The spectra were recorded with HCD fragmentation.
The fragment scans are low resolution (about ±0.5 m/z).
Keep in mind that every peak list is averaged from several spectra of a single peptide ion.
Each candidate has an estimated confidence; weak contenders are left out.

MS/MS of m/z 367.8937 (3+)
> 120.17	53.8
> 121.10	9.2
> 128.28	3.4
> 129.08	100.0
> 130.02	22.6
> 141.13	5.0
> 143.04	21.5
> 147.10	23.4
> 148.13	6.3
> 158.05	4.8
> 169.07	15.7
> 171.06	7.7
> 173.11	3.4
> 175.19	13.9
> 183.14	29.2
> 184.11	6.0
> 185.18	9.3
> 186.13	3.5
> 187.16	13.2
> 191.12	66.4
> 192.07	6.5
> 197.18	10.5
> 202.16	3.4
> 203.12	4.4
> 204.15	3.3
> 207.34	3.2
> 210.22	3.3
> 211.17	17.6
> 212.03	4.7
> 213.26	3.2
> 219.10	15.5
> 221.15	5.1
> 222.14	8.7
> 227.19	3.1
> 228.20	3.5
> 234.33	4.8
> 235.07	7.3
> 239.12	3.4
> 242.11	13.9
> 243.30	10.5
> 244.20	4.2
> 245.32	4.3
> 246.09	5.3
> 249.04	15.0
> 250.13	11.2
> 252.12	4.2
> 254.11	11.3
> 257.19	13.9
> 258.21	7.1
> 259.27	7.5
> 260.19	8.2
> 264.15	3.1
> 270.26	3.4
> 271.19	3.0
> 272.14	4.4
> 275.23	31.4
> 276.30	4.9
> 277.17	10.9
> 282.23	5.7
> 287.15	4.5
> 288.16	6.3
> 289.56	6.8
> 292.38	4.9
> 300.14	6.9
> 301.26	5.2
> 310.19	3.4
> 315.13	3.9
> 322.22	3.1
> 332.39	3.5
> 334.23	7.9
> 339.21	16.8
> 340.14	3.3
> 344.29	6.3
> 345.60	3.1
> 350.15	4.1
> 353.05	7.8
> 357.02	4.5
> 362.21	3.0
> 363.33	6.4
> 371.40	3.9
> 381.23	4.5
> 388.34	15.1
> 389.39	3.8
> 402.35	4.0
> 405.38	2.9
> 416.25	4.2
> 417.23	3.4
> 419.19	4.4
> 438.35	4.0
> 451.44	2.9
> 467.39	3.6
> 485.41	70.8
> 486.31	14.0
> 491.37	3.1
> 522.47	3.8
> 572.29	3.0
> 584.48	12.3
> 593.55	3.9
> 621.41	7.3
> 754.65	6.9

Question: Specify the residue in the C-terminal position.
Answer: Lysine, i.e. K.

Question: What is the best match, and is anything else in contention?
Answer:
  AFEGIVPLKK (confident, 99%)

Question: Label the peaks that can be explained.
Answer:
120.17 → F immonium
129.08 → y1-H2O
147.10 → y1
191.12 → a2
219.10 → b2
257.19 → y2-H2O
275.23 → y2
388.34 → y3
389.39 → y3 isotope
485.41 → y4
486.31 → y4 isotope
584.48 → y5
754.65 → y7

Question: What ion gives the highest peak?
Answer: The peak at m/z 129.08 is y1-H2O: the last residue (K), charge 1+ after loss of water.

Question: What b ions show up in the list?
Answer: b2.